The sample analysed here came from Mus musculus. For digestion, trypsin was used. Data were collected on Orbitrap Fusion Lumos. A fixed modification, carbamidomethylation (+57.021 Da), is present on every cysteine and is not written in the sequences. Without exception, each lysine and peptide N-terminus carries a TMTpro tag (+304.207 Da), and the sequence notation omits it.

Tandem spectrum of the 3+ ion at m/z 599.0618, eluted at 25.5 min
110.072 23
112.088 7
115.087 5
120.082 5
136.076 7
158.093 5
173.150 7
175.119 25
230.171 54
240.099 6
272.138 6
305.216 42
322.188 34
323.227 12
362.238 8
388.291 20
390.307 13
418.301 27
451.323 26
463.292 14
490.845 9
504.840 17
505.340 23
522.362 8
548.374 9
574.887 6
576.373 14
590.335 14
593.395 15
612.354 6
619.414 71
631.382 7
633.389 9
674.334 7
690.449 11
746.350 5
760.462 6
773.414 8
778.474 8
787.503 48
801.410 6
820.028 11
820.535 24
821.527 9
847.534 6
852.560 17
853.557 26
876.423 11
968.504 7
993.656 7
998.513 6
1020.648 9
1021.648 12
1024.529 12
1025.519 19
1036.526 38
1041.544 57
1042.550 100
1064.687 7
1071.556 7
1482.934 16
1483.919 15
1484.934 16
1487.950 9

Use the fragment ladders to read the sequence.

Precursor m/z 599.0618 at 3+ works out to 1794.164 Da neutral mass.

y series, C-terminal end first, starting from the mass of water plus a proton (19.018):
y1 451.323: +432.305 = K(+304.21)
y2 522.362: +71.039 = A
y3 619.414: +97.052 = P
y4 690.449: +71.035 = A
y5 787.503: +97.054 = P
Last y ion to MH+: 1007.67 = a gap that this step does not resolve

The b ladder begins at 1.007 (a proton) and is read from the N-terminus:
b1 418.301: +417.294 = L/I with the terminal +304.21
b2 505.340: +87.039 = S
b3 576.373: +71.033 = A

The complement of y 787.503 lies 432.30 from b 576.373: K(+304.21)

The matching peptide is LSAKPAPAK; 1794.155 Da is its calculated mass. These steps cannot tell L from I.

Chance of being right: 99%
Peak annotations: 305.22 (cleaved tag) | 390.31 (a1) | 418.30 (b1) | 451.32 (y1) | 504.84 (b4++) | 505.34 (b2) | 522.36 (y2) | 548.37 (a3) | 576.37 (b3) | 593.40 (p-NH3+++) | 619.41 (y3) | 690.45 (y4) | 787.50 (y5)